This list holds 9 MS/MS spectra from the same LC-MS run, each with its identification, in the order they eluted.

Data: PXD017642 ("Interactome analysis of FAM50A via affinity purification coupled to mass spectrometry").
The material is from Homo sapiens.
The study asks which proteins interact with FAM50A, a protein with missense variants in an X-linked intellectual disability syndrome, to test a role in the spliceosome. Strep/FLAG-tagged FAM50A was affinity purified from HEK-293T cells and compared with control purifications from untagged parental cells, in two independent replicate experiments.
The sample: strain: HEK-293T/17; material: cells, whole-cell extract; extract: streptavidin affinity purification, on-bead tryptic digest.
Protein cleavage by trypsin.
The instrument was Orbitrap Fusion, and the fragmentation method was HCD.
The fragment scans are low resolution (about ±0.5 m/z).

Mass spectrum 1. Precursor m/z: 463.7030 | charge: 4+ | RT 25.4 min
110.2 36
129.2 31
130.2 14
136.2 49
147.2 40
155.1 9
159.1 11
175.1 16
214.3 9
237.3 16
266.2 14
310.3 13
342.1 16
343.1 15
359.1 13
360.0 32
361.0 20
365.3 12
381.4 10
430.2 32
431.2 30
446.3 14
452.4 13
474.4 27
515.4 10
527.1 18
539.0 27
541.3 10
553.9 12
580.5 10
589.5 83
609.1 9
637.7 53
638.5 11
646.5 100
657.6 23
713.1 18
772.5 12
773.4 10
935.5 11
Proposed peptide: SSVHQPGSHYCQGCAYK (0.90)
Source protein: Cysteine-rich PDZ-binding protein (CRIPT, Q9P021)
Matched peaks: 147.2 -> y_1; 310.3 -> y_2; 381.4 -> y_3; 541.3 -> y_5; 772.5 -> y_7; 935.5 -> y_8; 580.5 -> y_10^2; 609.1 -> y_11^2; 657.6 -> y_12^2; 527.1 -> y_14^3; 175.1 -> b_2; 129.2 -> y_1-H2O; 110.2 -> imm H; 136.2 -> imm Y

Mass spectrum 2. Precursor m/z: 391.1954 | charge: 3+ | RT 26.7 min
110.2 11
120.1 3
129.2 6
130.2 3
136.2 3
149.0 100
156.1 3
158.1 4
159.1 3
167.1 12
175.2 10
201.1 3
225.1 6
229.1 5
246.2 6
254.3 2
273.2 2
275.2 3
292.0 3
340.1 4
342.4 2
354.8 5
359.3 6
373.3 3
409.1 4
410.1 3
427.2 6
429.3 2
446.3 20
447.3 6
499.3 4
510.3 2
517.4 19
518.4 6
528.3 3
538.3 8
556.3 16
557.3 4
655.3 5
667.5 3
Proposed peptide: HSDSEVASLAR (0.99)
Intensity explained: 44% | Cleavages seen: 9 of 10 | Source protein: Transcription elongation factor A N-terminal and central domain-containing protein 2 (TCEANC2, Q96MN5) | Order taken from the database: H1-S2
Matched peaks: 175.2 -> y_1; 246.2 -> y_2; 359.3 -> y_3; 446.3 -> y_4; 517.4 -> y_5; 373.3 -> y_7^2; 225.1 -> b_2; 340.1 -> b_3; 427.2 -> b_4; 556.3 -> b_5; 655.3 -> b_6; 158.1 -> y_1-NH3; 229.1 -> y_2-NH3; 429.3 -> y_4-NH3; 110.2 -> imm H; 447.3 -> y_4 iso1; 518.4 -> y_5 iso1; 557.3 -> b_5 iso1

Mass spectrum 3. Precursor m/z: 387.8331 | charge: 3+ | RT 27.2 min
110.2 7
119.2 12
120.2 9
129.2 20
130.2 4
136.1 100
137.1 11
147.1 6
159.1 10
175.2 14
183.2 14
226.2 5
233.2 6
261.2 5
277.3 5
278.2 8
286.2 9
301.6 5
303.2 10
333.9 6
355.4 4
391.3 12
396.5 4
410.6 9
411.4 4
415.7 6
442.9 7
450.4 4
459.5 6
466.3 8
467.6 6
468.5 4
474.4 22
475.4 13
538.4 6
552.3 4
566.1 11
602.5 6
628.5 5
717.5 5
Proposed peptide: YNCDKM[+15.9949]ICR (0.90)
Source protein: Ubiquitin-ribosomal protein eL40 fusion protein (UBA52, P62987)
Matched peaks: 175.2 -> y_1; 391.3 -> y_3; 538.4 -> y_4; 136.1 -> imm Y

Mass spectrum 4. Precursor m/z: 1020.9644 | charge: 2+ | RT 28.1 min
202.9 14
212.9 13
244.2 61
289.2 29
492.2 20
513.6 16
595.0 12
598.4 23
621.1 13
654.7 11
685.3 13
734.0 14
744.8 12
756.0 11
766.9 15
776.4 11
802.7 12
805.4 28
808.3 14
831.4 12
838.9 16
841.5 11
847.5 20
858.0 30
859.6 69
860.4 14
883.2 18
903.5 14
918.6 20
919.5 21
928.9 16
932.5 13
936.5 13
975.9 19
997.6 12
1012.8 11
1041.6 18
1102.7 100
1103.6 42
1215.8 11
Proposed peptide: MSQCTSSTIPSSSQEKDPK (0.90)
Source protein: Nuclear receptor coactivator 3 (NCOA3, Q9Y6Q9)
Matched peaks: 244.2 -> y_2; 744.8 -> y_6; 831.4 -> y_7; 918.6 -> y_8; 1102.7 -> y_10; 1215.8 -> y_11; 598.4 -> y_5-H2O; 621.1 -> b_6-NH3; 808.3 -> b_8-H2O; 1103.6 -> y_10 iso1

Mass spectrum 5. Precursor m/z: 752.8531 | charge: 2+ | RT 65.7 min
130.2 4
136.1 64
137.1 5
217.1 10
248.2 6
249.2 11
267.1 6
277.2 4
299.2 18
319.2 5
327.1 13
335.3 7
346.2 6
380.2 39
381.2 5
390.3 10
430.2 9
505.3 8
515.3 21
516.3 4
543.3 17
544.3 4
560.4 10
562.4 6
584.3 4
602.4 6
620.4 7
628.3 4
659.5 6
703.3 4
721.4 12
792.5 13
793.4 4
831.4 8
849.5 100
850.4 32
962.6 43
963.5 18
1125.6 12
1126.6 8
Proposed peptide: LCYYIGATDDAATK (0.90)
Source protein: Mesencephalic astrocyte-derived neurotrophic factor (MANF, P55145)
Matched peaks: 248.2 -> y_2; 319.2 -> y_3; 390.3 -> y_4; 505.3 -> y_5; 620.4 -> y_6; 721.4 -> y_7; 792.5 -> y_8; 849.5 -> y_9; 962.6 -> y_10; 1125.6 -> y_11; 217.1 -> b_2; 380.2 -> b_3; 543.3 -> b_4; 130.2 -> y_1-NH3; 602.4 -> y_6-H2O; 703.3 -> y_7-H2O; 831.4 -> y_9-H2O; 515.3 -> a_4; 628.3 -> a_5; 136.1 -> imm Y; 381.2 -> b_3 iso1; 544.3 -> b_4 iso1; 793.4 -> y_8 iso1; 850.4 -> y_9 iso1; 963.5 -> y_10 iso1; 1126.6 -> y_11 iso1

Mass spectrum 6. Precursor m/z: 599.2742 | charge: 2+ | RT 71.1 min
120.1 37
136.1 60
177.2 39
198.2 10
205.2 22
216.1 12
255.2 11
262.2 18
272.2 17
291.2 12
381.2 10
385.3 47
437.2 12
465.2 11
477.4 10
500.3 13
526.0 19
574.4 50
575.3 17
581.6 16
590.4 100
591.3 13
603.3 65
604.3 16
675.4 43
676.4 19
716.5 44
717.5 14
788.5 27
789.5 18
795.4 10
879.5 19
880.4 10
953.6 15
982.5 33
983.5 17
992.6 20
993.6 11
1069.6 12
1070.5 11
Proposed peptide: QSCYLCDLPR (0.90)
Matched peaks: 272.2 -> y_2; 385.3 -> y_3; 500.3 -> y_4; 603.3 -> y_5; 716.5 -> y_6; 879.5 -> y_7; 982.5 -> y_8; 1069.6 -> y_9; 216.1 -> b_2; 255.2 -> y_2-NH3; 198.2 -> b_2-H2O; 465.2 -> b_4-NH3; 795.4 -> b_7-H2O; 291.2 -> a_3; 590.4 -> precursor-H2O^2; 136.1 -> imm Y; 604.3 -> y_5 iso1; 717.5 -> y_6 iso1; 880.4 -> y_7 iso1; 983.5 -> y_8 iso1

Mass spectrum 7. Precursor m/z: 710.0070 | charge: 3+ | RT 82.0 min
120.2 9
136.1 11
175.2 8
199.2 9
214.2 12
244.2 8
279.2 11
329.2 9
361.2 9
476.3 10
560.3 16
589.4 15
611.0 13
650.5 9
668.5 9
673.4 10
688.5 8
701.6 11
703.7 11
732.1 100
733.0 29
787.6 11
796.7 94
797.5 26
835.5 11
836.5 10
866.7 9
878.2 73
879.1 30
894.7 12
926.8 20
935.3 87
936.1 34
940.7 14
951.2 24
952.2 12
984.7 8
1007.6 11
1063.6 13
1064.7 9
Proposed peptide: GCVNYEGADRVEFVIETAR (0.90)
Source protein: Interferon regulatory factor 2-binding protein 2 (IRF2BP2, Q7Z5L9)
Matched peaks: 175.2 -> y_1; 476.3 -> y_4; 589.4 -> y_5; 688.5 -> y_6; 835.5 -> y_7; 1063.6 -> y_9; 703.7 -> y_12^2; 732.1 -> y_13^2; 796.7 -> y_14^2; 878.2 -> y_15^2; 935.3 -> y_16^2; 984.7 -> y_17^2; 329.2 -> y_3-H2O; 787.6 -> y_14-H2O^2; 120.2 -> imm F; 136.1 -> imm Y; 1064.7 -> y_9 iso1

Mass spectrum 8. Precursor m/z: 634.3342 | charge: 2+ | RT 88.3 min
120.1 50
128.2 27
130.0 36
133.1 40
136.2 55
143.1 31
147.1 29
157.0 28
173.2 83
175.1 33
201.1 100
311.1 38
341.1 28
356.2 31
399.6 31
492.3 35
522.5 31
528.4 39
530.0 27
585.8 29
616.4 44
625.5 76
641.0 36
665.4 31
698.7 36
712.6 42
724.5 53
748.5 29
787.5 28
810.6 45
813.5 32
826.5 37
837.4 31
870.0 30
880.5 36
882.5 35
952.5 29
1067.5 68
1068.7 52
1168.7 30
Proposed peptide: VTDDLVCLVYK (0.90)
Source protein: Signal recognition particle 9 kDa protein (SRP9, P49458)
Matched peaks: 147.1 -> y_1; 522.5 -> y_4; 724.5 -> y_6; 837.4 -> y_7; 952.5 -> y_8; 1067.5 -> y_9; 1168.7 -> y_10; 201.1 -> b_2; 173.2 -> a_2; 136.2 -> imm Y; 1068.7 -> y_9 iso1

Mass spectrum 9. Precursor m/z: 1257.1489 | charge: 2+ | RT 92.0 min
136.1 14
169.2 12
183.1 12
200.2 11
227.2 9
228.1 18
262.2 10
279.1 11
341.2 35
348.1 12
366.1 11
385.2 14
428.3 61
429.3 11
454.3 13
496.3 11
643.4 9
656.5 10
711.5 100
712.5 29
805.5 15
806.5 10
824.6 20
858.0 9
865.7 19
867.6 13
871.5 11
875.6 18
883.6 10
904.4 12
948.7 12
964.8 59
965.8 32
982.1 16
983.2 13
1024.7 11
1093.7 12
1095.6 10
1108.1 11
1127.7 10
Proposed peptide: VIQNSTECTDAQQASLLPSVPALK (0.90)
Source protein: Isoform 6 of Ankyrin repeat and KH domain-containing protein 1 (ANKHD1, Q8IWZ3-6)
Matched peaks: 428.3 -> y_4; 711.5 -> y_7; 824.6 -> y_8; 1024.7 -> y_10; 1095.6 -> y_11; 871.5 -> y_17^2; 341.2 -> b_3; 643.4 -> b_6; 429.3 -> y_4 iso1; 712.5 -> y_7 iso1